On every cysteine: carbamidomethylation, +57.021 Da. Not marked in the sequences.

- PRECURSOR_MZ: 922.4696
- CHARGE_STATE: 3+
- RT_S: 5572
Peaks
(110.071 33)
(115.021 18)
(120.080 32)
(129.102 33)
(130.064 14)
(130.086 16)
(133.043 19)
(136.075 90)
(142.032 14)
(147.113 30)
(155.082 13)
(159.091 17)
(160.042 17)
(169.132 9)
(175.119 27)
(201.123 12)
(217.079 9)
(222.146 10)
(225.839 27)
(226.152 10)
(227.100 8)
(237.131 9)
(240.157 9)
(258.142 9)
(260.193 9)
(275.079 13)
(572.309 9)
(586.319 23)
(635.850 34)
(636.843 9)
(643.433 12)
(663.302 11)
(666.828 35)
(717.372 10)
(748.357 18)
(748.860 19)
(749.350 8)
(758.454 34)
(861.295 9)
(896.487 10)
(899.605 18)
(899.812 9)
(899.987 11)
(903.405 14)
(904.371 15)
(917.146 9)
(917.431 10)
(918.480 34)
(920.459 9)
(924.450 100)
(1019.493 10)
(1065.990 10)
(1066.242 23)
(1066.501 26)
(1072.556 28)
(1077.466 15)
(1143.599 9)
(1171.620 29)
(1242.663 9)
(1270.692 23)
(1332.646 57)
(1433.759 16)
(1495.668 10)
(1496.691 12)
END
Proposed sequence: RIFLIDCPGVVYPSEDSETDIVLK
Assignment confidence: fairly high
Modified residues: only the fixed ones
Chemical formula: C124H197N29O40S
Calculated monoisotopic mass: 2764.3993 Da
Matched intensity: 58%
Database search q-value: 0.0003
Source protein: Nucleolar GTP-binding protein 2 (GNL2, Q13823)
Position in protein: 356-379
Taxon: Homo sapiens
Precursor neutral mass: 2764.387 Da
Peaks accounted for: 120.080 is immonium F, 129.102 is y(1)-H2O, 130.086 is y(1)-NH3, 133.043 is immonium C(cam), 136.075 is immonium Y, 147.113 is y(1), 155.082 is PG internal, 217.079 is SE internal, 260.193 is y(2), 586.319 is b(10)++, 635.850 is b(11)++, 643.433 is b(5), 666.828 is y(12)++, 717.372 is b(12)++, 748.357 is y(13)++, 748.860 is y(13)++ isotope, 758.454 is b(6), 918.480 is b(7), 924.450 is y(17)++, 1072.556 is b(9), 1171.620 is b(10), 1270.692 is b(11), 1332.646 is y(12), 1433.759 is b(12)

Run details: The sample originates from Homo sapiens. Sample details: strain: Expi293F; material: purified recombinant PBAF complex bound to acetylated nucleosome; treatment: DSS cross-linking with ADP-BeF3. Proteins were proteolysed with trypsin. Measured on Q Exactive (HCD).